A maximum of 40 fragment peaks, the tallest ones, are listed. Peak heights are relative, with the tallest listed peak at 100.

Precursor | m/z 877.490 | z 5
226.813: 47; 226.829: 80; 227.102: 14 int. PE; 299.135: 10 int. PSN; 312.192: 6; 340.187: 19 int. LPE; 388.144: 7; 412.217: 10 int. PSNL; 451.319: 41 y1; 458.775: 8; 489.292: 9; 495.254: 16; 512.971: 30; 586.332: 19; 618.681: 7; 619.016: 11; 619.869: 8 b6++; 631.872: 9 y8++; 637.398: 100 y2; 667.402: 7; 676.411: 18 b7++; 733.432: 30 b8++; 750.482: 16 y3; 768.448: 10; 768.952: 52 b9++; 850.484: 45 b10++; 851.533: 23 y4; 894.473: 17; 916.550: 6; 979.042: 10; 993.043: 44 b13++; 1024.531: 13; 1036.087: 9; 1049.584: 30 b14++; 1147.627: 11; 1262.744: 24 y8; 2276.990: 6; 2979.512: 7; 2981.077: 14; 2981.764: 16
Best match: [TMTpro]-K[TMTpro]ASQNTLNAYGPMLPELLGGSADLAPSNLTIWK[TMTpro] [0.90]
Mods: a TMTpro tag on the N-terminus, a TMTpro tag on K1 and a TMTpro tag on K33
Calculated monoisotopic mass: 4382.4130 Da
Intensity explained: 57%
Cleavages seen: 12 of 32
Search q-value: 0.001
Observed mass: 4382.414 Da
Residues the ladder does not order: K1-T6, G11-M13, P15-A25, P26-L29

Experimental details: Protease: trypsin. These spectra were measured on Orbitrap Fusion Lumos.